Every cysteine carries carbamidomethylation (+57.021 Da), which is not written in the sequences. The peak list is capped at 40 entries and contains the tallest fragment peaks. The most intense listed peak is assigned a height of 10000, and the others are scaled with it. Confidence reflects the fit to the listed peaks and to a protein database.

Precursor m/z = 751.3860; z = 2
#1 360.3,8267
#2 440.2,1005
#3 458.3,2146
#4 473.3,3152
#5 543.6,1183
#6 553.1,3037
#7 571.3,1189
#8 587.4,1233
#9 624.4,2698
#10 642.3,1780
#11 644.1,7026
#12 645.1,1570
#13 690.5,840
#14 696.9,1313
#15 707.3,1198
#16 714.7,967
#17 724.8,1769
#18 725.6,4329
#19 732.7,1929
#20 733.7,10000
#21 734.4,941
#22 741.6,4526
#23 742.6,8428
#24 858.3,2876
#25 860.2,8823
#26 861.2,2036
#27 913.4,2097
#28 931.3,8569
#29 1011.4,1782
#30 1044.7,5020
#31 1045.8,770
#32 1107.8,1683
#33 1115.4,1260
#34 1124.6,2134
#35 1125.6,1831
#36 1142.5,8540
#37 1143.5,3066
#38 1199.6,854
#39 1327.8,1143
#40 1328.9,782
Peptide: VDATALATDGNIGQR
Confidence in the match: 0.99
Calculated monoisotopic mass: 1500.7532 Da; Mass error: +2.8 ppm; Matched intensity: 72%; Bond coverage: 10 of 14; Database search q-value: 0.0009; Organism: Serendipita vermifera; Precursor neutral mass: 1500.757 Da; Residues whose order the peaks leave open: V1-T4, T8-D9
Matched peaks: y3+ at 360.3; b5-H2O+ at 440.2; b5+ at 458.3; y4+ at 473.3; b6-H2O+ at 553.1; b6+ at 571.3; y5+ at 587.4; b7-H2O+ at 624.4; b7+ at 642.3; y6+ or y13++ at 644.1; precursor-H2O++ at 742.6; b9+ at 858.3; y8+ at 860.2; y8+ 13C at 861.2; y9-H2O+ at 913.4; y9+ at 931.3; b11-H2O+ at 1011.4; y10+ at 1044.7; y10+ 13C at 1045.8; y11+ at 1115.4; b12-H2O+ at 1124.6; b12+ at 1142.5; b12+ 13C at 1143.5; b13+ at 1199.6; b14+ at 1327.8; b14+ 13C at 1328.9

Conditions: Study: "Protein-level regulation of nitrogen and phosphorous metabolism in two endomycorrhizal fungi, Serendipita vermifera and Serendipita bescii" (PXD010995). Sample species: Serendipita vermifera MAFF 305830. Sample details: method: 2D LC-MS/MS, LTQ Orbitrap. Proteins were subjected to digestion with trypsin. Low-resolution MS/MS; allow 0.5 m/z on fragment masses.